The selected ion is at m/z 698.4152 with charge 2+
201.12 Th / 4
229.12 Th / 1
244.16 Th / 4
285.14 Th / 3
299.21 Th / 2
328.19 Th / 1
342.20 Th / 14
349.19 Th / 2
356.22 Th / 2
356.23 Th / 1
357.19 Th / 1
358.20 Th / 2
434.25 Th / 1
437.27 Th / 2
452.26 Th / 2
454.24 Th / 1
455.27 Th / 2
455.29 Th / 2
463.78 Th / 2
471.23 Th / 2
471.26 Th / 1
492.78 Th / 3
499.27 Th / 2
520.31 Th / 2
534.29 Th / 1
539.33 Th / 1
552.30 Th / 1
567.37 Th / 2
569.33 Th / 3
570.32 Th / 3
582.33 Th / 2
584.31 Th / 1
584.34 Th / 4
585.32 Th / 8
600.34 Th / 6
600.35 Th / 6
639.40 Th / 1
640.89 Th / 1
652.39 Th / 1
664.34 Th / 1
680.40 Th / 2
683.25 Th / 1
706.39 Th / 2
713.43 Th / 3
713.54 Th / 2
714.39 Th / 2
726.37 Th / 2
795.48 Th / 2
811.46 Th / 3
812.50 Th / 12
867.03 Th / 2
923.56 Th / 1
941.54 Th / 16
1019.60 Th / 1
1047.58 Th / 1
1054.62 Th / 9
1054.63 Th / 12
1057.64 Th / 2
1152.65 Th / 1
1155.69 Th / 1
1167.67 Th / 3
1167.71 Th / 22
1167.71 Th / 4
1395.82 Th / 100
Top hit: DILLEVLNKNPK
Estimated confidence: 99%
PTMs: none | Monoisotopic mass: 1394.8133 Da | Error: +1.8 ppm | Bonds covered: 9 of 11 | From protein: Small conductance mechanosensitive channel (SAMN05444388_101239, A0A1M5G3S5) | Location: 198-209 | Taxon: Flavobacterium johnsoniae | Order not shown by the fragments: N8-K9, P11-K12
Fragment ions: 244.16 y2+; 358.20 y3+; 600.34 y5+; 713.43 y6+; 812.50 y7+; 941.54 y8+; 1054.62 y9+; 1167.71 y10+; 640.89 y11++; 229.12 b2+; 342.20 b3+; 455.29 b4+; 584.34 b5+; 1152.65 b10+; 795.48 y7-NH3+; 437.27 b4-H2O+; 201.12 a2+; 1395.82 p+; 356.22 internal LLE; 356.23 internal LNK; 454.24 internal NKNP

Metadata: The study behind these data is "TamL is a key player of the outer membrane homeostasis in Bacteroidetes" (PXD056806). Biological source: Flavobacterium johnsoniae. Experimental condition: medium: CYE medium. Cleaved with trypsin. Instrument | timsTOF Pro.